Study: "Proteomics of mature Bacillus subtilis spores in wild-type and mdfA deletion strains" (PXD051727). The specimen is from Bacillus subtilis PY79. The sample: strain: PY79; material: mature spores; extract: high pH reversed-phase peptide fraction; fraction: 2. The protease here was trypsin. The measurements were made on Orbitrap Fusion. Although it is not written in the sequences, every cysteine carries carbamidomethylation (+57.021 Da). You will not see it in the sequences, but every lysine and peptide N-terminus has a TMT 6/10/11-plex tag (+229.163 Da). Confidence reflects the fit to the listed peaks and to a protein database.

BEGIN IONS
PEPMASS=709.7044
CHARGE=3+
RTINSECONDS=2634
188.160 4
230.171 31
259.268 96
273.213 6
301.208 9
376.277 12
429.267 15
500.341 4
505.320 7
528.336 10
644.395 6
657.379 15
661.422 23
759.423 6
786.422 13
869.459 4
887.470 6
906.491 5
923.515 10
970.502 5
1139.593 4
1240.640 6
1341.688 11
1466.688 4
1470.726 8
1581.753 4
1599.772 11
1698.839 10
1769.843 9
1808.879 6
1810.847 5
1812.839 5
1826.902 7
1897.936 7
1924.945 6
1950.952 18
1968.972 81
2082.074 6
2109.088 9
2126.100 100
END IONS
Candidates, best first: {"AQVEETTSEFDREK": "99%"}
Calculated monoisotopic mass: 2126.0897 Da | Share of listed intensity explained: 42% | Backbone bonds with an ion: 11 of 13 | Organism: Bacillus subtilis | Measured neutral mass: 2126.091 Da | Residues the ladder does not order: S8-E9, F10-D11
Peak assignments:
230.171 whole tag
273.213 a1
301.208 b1
376.277 y1
429.267 b2
500.341 a3
505.320 y2
528.336 b3
644.395 y3-NH3
657.379 b4
661.422 y3
759.423 y4-NH3
786.422 b5
869.459 b6-H2O
887.470 b6
906.491 y5-NH3
923.515 y5
970.502 b7-H2O
1139.593 y7
1240.640 y8
1341.688 y9
1466.688 b11
1470.726 y10
1581.753 y11-H2O
1599.772 y11
1698.839 y12
1808.879 y13-H2O
1826.902 y13